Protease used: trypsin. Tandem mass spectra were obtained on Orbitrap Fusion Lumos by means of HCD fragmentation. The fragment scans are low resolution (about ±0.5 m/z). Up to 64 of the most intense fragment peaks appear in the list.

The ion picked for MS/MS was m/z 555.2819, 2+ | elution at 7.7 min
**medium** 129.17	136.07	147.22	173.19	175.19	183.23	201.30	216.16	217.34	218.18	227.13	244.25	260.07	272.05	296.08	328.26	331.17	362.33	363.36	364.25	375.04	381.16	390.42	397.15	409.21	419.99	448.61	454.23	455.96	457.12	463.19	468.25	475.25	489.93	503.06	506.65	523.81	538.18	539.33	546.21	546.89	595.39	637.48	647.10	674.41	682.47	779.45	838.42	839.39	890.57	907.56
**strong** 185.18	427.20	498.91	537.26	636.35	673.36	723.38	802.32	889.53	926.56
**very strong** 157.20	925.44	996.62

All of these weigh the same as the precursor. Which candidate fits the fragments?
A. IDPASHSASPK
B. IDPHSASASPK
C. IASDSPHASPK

Choose C, IASDSPHASPK. A count of matched b and y ions gives 8 for A, 9 for B and 17 for C.

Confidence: 0.99
Explained peaks:
147.22	y(1)
331.17	y(3)
539.33	y(5)
636.35	y(6)
723.38	y(7)
362.33	y(7)^2
838.42	y(8)
419.99	y(8)^2
925.44	y(9)
463.19	y(9)^2
996.62	y(10)
498.91	y(10)^2
185.18	b(2)
272.05	b(3)
779.45	b(8)
129.17	y(1)-H2O
227.13	y(2)-NH3
157.20	a(2)
244.25	y(2) or a(3)
546.21	precursor-H2O^2
637.48	y(6) 13C
926.56	y(9) 13C